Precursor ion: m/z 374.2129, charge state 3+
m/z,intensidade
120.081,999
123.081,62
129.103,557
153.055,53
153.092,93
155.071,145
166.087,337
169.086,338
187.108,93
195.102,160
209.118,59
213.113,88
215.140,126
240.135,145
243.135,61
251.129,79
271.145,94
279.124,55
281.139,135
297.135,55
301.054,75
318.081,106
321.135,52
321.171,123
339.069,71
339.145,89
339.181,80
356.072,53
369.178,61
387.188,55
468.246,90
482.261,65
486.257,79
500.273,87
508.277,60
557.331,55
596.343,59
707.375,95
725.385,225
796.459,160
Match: IEKEIKDVF (almost certain)
PTMs: none; Explained intensity: 35%; Bonds covered: 4 of 8; Source protein: DNA-directed RNA polymerase I subunit RPA1 (POLR1A, O95602); Organism: Homo sapiens; Observed mass: 1119.617 Da
Peaks accounted for: 166.09 = y1, 508.28 = y4, 243.14 = b2, 500.27 = b4, 482.26 = b4-H2O, 215.14 = a2, 369.18 = int EKE-H2O, 387.19 = int EKE, 486.26 = int EIKD, 120.08 = imm. F

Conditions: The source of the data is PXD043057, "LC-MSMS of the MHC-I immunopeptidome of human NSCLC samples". The sample was obtained from Homo sapiens. The sample: material: lung tumor tissue; clinical group: non-small cell lung carcinoma; extract: MHC class I immunoprecipitation (W6/32), eluted peptides. Note that the peptides were measured with no protease digestion. Measurements were performed with orbitrap as the instrument.